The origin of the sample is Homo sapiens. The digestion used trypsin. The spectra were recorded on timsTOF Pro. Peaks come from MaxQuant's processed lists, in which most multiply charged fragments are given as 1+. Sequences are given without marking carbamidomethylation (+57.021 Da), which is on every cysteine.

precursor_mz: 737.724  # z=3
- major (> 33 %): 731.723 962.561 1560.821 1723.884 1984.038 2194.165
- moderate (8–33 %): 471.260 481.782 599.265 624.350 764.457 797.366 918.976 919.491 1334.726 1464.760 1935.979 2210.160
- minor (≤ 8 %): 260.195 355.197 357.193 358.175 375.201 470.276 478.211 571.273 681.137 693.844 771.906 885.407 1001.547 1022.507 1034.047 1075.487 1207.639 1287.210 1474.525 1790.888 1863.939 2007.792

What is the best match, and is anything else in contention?
QVFLYPEKDEPTYILN(+0.98)IK (confidence 95%)

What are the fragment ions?
260.195 -> y2, 355.197 -> internal PEK, 357.193 -> b3-H2O, 358.175 -> b3-NH3, 375.201 -> b3, 470.276 -> b4-H2O, 471.260 -> b4-NH3, 481.782 -> y8²⁺, 599.265 -> internal PEKDE, 731.723 -> p-H2O³⁺, 764.457 -> y6, 771.906 -> y13-H2O²⁺, 918.976 -> b15²⁺, 962.561 -> y8, 1334.726 -> y11, 1560.821 -> y13, 1984.038 -> y16

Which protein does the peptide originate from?
Apolipoprotein B-100 (APOB, P04114), residues 140 to 157.

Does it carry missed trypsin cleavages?
1 missed, following K8.

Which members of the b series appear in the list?
b3 and b15.